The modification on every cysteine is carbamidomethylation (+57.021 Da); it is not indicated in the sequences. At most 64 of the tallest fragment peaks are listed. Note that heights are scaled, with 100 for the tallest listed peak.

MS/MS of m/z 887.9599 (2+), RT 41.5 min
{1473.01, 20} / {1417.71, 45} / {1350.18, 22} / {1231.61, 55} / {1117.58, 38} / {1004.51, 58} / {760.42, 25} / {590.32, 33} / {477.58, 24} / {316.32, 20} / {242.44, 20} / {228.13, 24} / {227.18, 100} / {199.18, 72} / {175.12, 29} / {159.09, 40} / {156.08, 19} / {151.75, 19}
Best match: LLMWNLDEGLSQIDK
How sure: 99%
Competing matches: none in contention
Mods: none; Precursor mass error: +4.6 ppm; Share of listed intensity explained: 70%; Bonds covered: 7 of 14; Cleavage: one end was not made by the enzyme
Identified fragments:
590.32,y_5
760.42,y_7
1004.51,y_9
1117.58,y_10
1231.61,y_11
1417.71,y_12
227.18,b_2
199.18,a_2
159.09,Imm-W

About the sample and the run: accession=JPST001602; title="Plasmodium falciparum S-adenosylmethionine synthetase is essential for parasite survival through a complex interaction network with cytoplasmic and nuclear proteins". The digesting enzyme was trypsin. Fragmented using HCD.